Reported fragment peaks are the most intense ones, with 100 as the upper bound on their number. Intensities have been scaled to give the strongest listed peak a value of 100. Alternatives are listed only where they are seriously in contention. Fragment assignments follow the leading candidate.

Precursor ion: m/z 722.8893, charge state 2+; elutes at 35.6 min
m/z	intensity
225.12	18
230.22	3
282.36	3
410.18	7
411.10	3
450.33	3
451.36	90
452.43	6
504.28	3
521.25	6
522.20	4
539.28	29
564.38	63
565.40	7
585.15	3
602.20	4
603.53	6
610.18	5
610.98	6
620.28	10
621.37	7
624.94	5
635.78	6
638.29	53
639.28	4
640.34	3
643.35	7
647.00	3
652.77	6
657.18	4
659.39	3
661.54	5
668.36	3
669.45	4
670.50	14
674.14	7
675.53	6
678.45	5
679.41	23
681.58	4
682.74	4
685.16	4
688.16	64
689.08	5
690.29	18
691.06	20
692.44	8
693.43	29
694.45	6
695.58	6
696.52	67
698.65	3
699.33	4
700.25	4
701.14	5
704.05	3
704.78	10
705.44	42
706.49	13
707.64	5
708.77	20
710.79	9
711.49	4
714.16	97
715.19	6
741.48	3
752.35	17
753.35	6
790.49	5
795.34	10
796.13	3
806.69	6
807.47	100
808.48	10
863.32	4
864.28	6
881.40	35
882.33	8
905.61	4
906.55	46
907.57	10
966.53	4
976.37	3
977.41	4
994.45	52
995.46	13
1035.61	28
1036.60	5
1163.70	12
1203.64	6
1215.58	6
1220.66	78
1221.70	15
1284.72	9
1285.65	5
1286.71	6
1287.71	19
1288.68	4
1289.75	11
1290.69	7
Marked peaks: 807.47 is y4; 714.16 is precursor-H2O++; 451.36 is y1; 1220.66 is y8; 564.38 is y2; 638.29 is b6; 994.45 is b9; 906.55 is y5; 881.40 is b8; 539.28 is b5; 693.43 is y3; 1035.61 is y6; 679.41 is y9++; 225.12 is b2; 752.35 is b7; 1221.70 is y8 isotope; 670.50 is y9-H2O++; 995.46 is b9 isotope; 1163.70 is y7; 907.57 is y5 isotope; 620.28 is b6-H2O; 808.48 is y4 isotope; 882.33 is b8 isotope; 410.18 is b4; 565.40 is y2 isotope; 864.28 is b8-NH3; 675.53 is y3-H2O; 1203.64 is y8-NH3; 452.43 is y1 isotope; 521.25 is b5-H2O; 753.35 is b7 isotope; 694.45 is y3 isotope; 790.49 is y4-NH3; 1036.60 is y6 isotope; 863.32 is b8-H2O; 977.41 is b9-NH3; 639.28 is b6 isotope; 976.37 is b9-H2O
Peptide call: SHGQEVNELK[TMTpro] (very high, 99%)
PTMs: a TMTpro tag on K10; Mass error: -0.1 ppm; Backbone bonds with an ion: 9 of 9; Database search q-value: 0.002; Protein: Protein Spindly (SPDL1, Q96EA4); Protein positions: 101-110; Taxon: Homo sapiens

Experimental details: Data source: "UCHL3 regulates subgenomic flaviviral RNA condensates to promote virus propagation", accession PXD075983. Biological source: Homo sapiens. Sample details: strain: HEK293; material: streptavidin pulldown of cell lysate; extract: biotinylated proteins (BASU proximity labelling, streptavidin enrichment); mixed conditions: ZIKV sfRNA-BoxB or control RNA motif, Zika virus or mock infection. Cleaved with trypsin. The peptide ions were fragmented by CID; the mass spectrometer was Q Exactive HF. Low-resolution MS/MS; allow 0.5 m/z on fragment masses.